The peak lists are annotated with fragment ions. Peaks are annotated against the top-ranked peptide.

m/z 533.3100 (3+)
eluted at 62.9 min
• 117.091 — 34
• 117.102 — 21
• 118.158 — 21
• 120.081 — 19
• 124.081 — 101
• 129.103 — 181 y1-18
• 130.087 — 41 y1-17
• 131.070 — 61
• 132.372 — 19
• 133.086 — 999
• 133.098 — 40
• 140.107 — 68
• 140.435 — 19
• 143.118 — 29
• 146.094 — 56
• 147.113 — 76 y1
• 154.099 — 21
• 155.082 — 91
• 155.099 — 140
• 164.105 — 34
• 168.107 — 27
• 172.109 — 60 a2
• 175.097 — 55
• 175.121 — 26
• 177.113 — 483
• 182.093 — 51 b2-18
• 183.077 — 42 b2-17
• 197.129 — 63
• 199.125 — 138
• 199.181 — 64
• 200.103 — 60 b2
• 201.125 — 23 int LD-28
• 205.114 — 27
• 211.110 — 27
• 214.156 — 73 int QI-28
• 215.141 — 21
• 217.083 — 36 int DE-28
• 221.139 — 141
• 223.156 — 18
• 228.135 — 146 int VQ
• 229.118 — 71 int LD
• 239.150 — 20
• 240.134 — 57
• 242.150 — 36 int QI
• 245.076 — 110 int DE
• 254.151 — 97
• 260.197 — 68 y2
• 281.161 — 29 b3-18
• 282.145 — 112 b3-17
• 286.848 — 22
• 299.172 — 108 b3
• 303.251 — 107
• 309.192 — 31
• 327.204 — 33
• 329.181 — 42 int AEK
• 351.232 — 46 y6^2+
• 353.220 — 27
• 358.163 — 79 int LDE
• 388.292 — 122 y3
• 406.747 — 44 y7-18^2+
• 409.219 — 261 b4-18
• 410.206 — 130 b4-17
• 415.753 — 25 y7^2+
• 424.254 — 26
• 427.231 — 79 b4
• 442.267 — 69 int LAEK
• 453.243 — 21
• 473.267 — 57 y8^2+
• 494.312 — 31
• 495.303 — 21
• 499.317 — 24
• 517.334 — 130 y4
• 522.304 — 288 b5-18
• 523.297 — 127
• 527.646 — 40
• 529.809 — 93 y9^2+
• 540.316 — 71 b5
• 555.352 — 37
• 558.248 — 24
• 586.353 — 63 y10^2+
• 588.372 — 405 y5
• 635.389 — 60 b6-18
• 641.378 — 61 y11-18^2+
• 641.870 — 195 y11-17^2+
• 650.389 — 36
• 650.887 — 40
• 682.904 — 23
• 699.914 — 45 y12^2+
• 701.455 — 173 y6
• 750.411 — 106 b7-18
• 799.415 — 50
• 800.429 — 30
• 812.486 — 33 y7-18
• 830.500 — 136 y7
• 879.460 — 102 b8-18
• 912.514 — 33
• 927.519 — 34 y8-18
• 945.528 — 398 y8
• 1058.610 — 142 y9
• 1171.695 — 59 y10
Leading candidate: QAVQILDELAEKLK
Posterior probability: 0.99
Calculated mass: 1596.9087 Da; Precursor error: -0.3 ppm; Explained intensity: 56%; Cleavages seen: 12 of 13; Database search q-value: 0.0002; Taxon: Homo sapiens; Order not fixed by the main ion series: Q1-A2

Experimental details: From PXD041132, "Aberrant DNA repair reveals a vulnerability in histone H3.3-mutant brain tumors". Sample species: Homo sapiens. Recorded for this sample: strain: U2OS; material: cells (histone gel bands from total extract). Proteins were cut into peptides with trypsin. Tandem mass spectra were obtained on Q Exactive HF by means of HCD fragmentation.